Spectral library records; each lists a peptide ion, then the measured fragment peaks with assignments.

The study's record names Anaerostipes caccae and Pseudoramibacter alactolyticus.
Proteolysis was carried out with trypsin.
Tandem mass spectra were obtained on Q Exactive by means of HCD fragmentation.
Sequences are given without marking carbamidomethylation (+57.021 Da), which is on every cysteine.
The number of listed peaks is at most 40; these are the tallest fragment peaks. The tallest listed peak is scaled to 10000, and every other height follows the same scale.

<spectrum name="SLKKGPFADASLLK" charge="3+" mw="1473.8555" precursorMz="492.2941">
<msms>
<p m_z="104.053" int="1309"/>
<p m_z="110.072" int="2866"/>
<p m_z="115.087" int="1187"/>
<p m_z="119.082" int="1052"/>
<p m_z="120.081" int="3218" assignment="immonium F"/>
<p m_z="129.102" int="8779" assignment="y1-H2O+"/>
<p m_z="130.086" int="4055" assignment="y1-NH3+"/>
<p m_z="136.076" int="3491"/>
<p m_z="143.118" int="2720"/>
<p m_z="147.113" int="5693" assignment="y1+"/>
<p m_z="171.113" int="919"/>
<p m_z="173.129" int="10000" assignment="a2+"/>
<p m_z="174.055" int="978"/>
<p m_z="175.120" int="2175"/>
<p m_z="199.181" int="2324" assignment="internal LL-CO"/>
<p m_z="201.124" int="2319" assignment="b2+"/>
<p m_z="204.135" int="948"/>
<p m_z="227.176" int="894" assignment="internal LL"/>
<p m_z="260.196" int="1188" assignment="y2+"/>
<p m_z="271.103" int="878"/>
<p m_z="283.177" int="1285" assignment="internal KGP"/>
<p m_z="345.213" int="955"/>
<p m_z="347.204" int="995"/>
<p m_z="365.734" int="1349"/>
<p m_z="374.215" int="878"/>
<p m_z="440.747" int="1028"/>
<p m_z="448.232" int="2122"/>
<p m_z="460.312" int="876" assignment="y4+"/>
<p m_z="531.349" int="1456" assignment="y5+"/>
<p m_z="544.315" int="1582"/>
<p m_z="573.824" int="867" assignment="y11++"/>
<p m_z="615.353" int="1635"/>
<p m_z="637.872" int="1803" assignment="y12++"/>
<p m_z="638.382" int="963"/>
<p m_z="646.373" int="1334" assignment="y6+"/>
<p m_z="717.409" int="1720" assignment="y7+"/>
<p m_z="743.424" int="914"/>
<p m_z="774.397" int="942"/>
<p m_z="1015.545" int="1005" assignment="b10+"/>
<p m_z="1018.546" int="1056" assignment="y10+"/>
</msms>
</spectrum>
ID confidence: firm

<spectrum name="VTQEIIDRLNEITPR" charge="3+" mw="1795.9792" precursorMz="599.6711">
<msms>
<p m_z="128.107" int="1398"/>
<p m_z="129.103" int="2520"/>
<p m_z="136.076" int="5630"/>
<p m_z="147.112" int="1661"/>
<p m_z="167.118" int="2062"/>
<p m_z="169.133" int="1212"/>
<p m_z="172.071" int="1296"/>
<p m_z="173.128" int="3142" assignment="a2+"/>
<p m_z="183.113" int="1355" assignment="b2-H2O+"/>
<p m_z="201.124" int="2603" assignment="b2+"/>
<p m_z="215.139" int="1555" assignment="internal IT"/>
<p m_z="229.082" int="1431"/>
<p m_z="230.114" int="1418" assignment="internal TQ"/>
<p m_z="244.166" int="7524"/>
<p m_z="255.144" int="1210" assignment="y2-NH3+"/>
<p m_z="278.150" int="5645"/>
<p m_z="296.161" int="2236"/>
<p m_z="440.290" int="2482"/>
<p m_z="499.789" int="2499" assignment="y8++"/>
<p m_z="521.307" int="1624"/>
<p m_z="526.962" int="2281"/>
<p m_z="527.297" int="2644"/>
<p m_z="551.321" int="1433"/>
<p m_z="557.303" int="3401" assignment="y9++"/>
<p m_z="592.346" int="2037"/>
<p m_z="613.847" int="6895" assignment="y10++"/>
<p m_z="670.387" int="5459" assignment="y11++"/>
<p m_z="693.394" int="4070"/>
<p m_z="725.904" int="1567" assignment="y12-H2O++"/>
<p m_z="726.399" int="2581" assignment="y12-NH3++"/>
<p m_z="732.396" int="1069"/>
<p m_z="734.909" int="10000" assignment="y12++"/>
<p m_z="789.939" int="1307" assignment="y13-H2O++"/>
<p m_z="790.426" int="3640" assignment="y13-NH3++"/>
<p m_z="798.939" int="9219" assignment="y13++"/>
<p m_z="819.433" int="1078"/>
<p m_z="840.456" int="1184" assignment="y14-H2O++"/>
<p m_z="849.467" int="4221" assignment="y14++"/>
<p m_z="856.461" int="4275"/>
<p m_z="955.552" int="1801"/>
</msms>
</spectrum>
ID confidence: firm

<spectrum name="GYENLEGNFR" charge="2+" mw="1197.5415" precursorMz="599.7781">
<msms>
<p m_z="84.045" int="1186" assignment="immonium E-H2O"/>
<p m_z="84.081" int="3215"/>
<p m_z="86.097" int="10000" assignment="immonium L/I"/>
<p m_z="95.364" int="1070"/>
<p m_z="96.238" int="985"/>
<p m_z="102.055" int="2310" assignment="immonium E"/>
<p m_z="108.320" int="922"/>
<p m_z="110.072" int="2939"/>
<p m_z="118.224" int="966"/>
<p m_z="129.102" int="4514"/>
<p m_z="130.086" int="1049"/>
<p m_z="135.797" int="946"/>
<p m_z="136.075" int="6348" assignment="immonium Y"/>
<p m_z="147.113" int="1268"/>
<p m_z="155.081" int="986"/>
<p m_z="157.133" int="1956"/>
<p m_z="175.118" int="2590" assignment="y1+"/>
<p m_z="185.128" int="2603"/>
<p m_z="193.098" int="4966" assignment="a2+"/>
<p m_z="196.371" int="1026"/>
<p m_z="197.828" int="1108"/>
<p m_z="221.091" int="2335" assignment="b2+"/>
<p m_z="251.658" int="1090"/>
<p m_z="345.180" int="1335"/>
<p m_z="448.448" int="1353"/>
<p m_z="493.248" int="2581" assignment="y4+"/>
<p m_z="622.291" int="2795" assignment="y5+"/>
<p m_z="735.372" int="1318" assignment="y6+"/>
<p m_z="849.421" int="2249" assignment="y7+"/>
<p m_z="963.933" int="1342"/>
<p m_z="978.465" int="1923" assignment="y8+"/>
<p m_z="1015.644" int="1355"/>
<p m_z="1052.102" int="1443"/>
<p m_z="1190.314" int="1376"/>
</msms>
</spectrum>
ID confidence: firm

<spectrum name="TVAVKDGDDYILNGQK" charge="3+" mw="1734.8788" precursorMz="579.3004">
<msms>
<p m_z="128.106" int="533"/>
<p m_z="129.095" int="369"/>
<p m_z="129.102" int="4104" assignment="y1-H2O+"/>
<p m_z="130.086" int="418" assignment="y1-NH3+"/>
<p m_z="136.075" int="1976" assignment="immonium Y"/>
<p m_z="141.065" int="495"/>
<p m_z="143.118" int="736" assignment="internal VA-CO"/>
<p m_z="146.446" int="400"/>
<p m_z="147.112" int="1584" assignment="y1+"/>
<p m_z="171.112" int="466" assignment="internal VA"/>
<p m_z="173.093" int="531"/>
<p m_z="173.128" int="10000" assignment="a2+"/>
<p m_z="178.053" int="428"/>
<p m_z="186.088" int="426" assignment="internal GQ"/>
<p m_z="201.086" int="1281"/>
<p m_z="201.123" int="2668" assignment="b2+"/>
<p m_z="228.134" int="533" assignment="internal LN"/>
<p m_z="244.128" int="464" assignment="internal KD"/>
<p m_z="258.144" int="706" assignment="y2-NH3+"/>
<p m_z="272.159" int="1084" assignment="b3+"/>
<p m_z="297.154" int="519"/>
<p m_z="332.193" int="1130" assignment="y3+"/>
<p m_z="446.235" int="1344" assignment="y4+"/>
<p m_z="451.585" int="594"/>
<p m_z="542.290" int="532" assignment="y5-NH3+"/>
<p m_z="559.319" int="3359" assignment="y5+"/>
<p m_z="672.404" int="1056" assignment="y6+"/>
<p m_z="683.335" int="1692" assignment="y12++"/>
<p m_z="683.828" int="554"/>
<p m_z="694.266" int="1138"/>
<p m_z="768.389" int="576" assignment="y14++"/>
<p m_z="771.408" int="597"/>
<p m_z="831.468" int="632"/>
<p m_z="901.429" int="1052" assignment="b9+"/>
<p m_z="1065.493" int="705"/>
<p m_z="1081.646" int="592"/>
<p m_z="1122.547" int="830" assignment="y10+"/>
<p m_z="1237.573" int="2291" assignment="y11+"/>
<p m_z="1365.676" int="900" assignment="y12+"/>
</msms>
</spectrum>
ID confidence: firm

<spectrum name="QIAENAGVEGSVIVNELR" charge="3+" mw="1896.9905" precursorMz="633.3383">
<msms>
<p m_z="136.075" int="970"/>
<p m_z="169.060" int="834"/>
<p m_z="175.119" int="1825" assignment="y1+"/>
<p m_z="185.164" int="793" assignment="internal VI-CO"/>
<p m_z="197.128" int="750"/>
<p m_z="201.086" int="566" assignment="internal AE"/>
<p m_z="213.159" int="699" assignment="internal VI"/>
<p m_z="214.155" int="845" assignment="a2+"/>
<p m_z="215.139" int="538"/>
<p m_z="238.083" int="609"/>
<p m_z="244.092" int="785" assignment="internal EN"/>
<p m_z="256.092" int="751"/>
<p m_z="288.204" int="1935" assignment="y2+"/>
<p m_z="315.130" int="612" assignment="internal AEN"/>
<p m_z="355.164" int="528"/>
<p m_z="514.264" int="667" assignment="y4-NH3+"/>
<p m_z="524.248" int="1004"/>
<p m_z="531.289" int="3416" assignment="y4+"/>
<p m_z="538.265" int="517" assignment="b5-H2O+"/>
<p m_z="542.254" int="723"/>
<p m_z="556.276" int="765" assignment="b5+"/>
<p m_z="610.282" int="1298" assignment="b6-NH3+"/>
<p m_z="613.355" int="706"/>
<p m_z="627.309" int="585" assignment="b6+"/>
<p m_z="630.356" int="8359" assignment="y5+"/>
<p m_z="666.317" int="1498" assignment="b7-H2O+"/>
<p m_z="667.306" int="1366" assignment="b7-NH3+"/>
<p m_z="684.330" int="2395" assignment="b7+"/>
<p m_z="743.441" int="10000" assignment="y6+"/>
<p m_z="765.391" int="763" assignment="b8-H2O+"/>
<p m_z="766.377" int="1136" assignment="b8-NH3+"/>
<p m_z="783.396" int="957" assignment="b8+"/>
<p m_z="842.517" int="1721" assignment="y7+"/>
<p m_z="843.505" int="829"/>
<p m_z="929.545" int="1142" assignment="y8+"/>
<p m_z="986.563" int="3284" assignment="y9+"/>
<p m_z="1020.481" int="697"/>
<p m_z="1038.487" int="1256" assignment="b11-H2O+"/>
<p m_z="1097.599" int="770" assignment="y10-H2O+"/>
<p m_z="1115.601" int="1974" assignment="y10+"/>
</msms>
</spectrum>
ID confidence: firm

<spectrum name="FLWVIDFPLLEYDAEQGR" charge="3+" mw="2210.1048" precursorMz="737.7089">
<msms>
<p m_z="159.091" int="4402" assignment="immonium W"/>
<p m_z="175.119" int="2517" assignment="y1+"/>
<p m_z="193.097" int="2590"/>
<p m_z="207.113" int="8428"/>
<p m_z="211.144" int="1780" assignment="internal PL"/>
<p m_z="221.092" int="2798"/>
<p m_z="226.118" int="4905"/>
<p m_z="233.165" int="3582" assignment="a2+"/>
<p m_z="235.107" int="4053"/>
<p m_z="243.131" int="2058" assignment="internal LE"/>
<p m_z="258.160" int="1753"/>
<p m_z="261.159" int="1801" assignment="b2+"/>
<p m_z="350.134" int="2296" assignment="internal YDA"/>
<p m_z="355.161" int="6401"/>
<p m_z="360.196" int="2527" assignment="y3+"/>
<p m_z="425.262" int="1567"/>
<p m_z="447.238" int="2971" assignment="b3+"/>
<p m_z="468.245" int="3591"/>
<p m_z="489.240" int="2341" assignment="y4+"/>
<p m_z="526.309" int="2725"/>
<p m_z="546.308" int="2117" assignment="b4+"/>
<p m_z="560.278" int="8452" assignment="y5+"/>
<p m_z="673.376" int="4517"/>
<p m_z="675.302" int="7490" assignment="y6+"/>
<p m_z="696.356" int="1997"/>
<p m_z="741.407" int="3020"/>
<p m_z="774.417" int="2104" assignment="b6+"/>
<p m_z="786.463" int="4343"/>
<p m_z="838.368" int="9756" assignment="y7+"/>
<p m_z="901.488" int="6343"/>
<p m_z="921.481" int="2460" assignment="b7+"/>
<p m_z="967.410" int="10000" assignment="y8+"/>
<p m_z="1014.571" int="6533"/>
<p m_z="1080.494" int="5269" assignment="y9+"/>
<p m_z="1127.656" int="3201"/>
<p m_z="1193.585" int="1692" assignment="y10+"/>
<p m_z="1256.709" int="3452"/>
<p m_z="1290.624" int="3552" assignment="y11+"/>
<p m_z="1384.779" int="1643"/>
<p m_z="1481.806" int="5811"/>
</msms>
</spectrum>
ID confidence: firm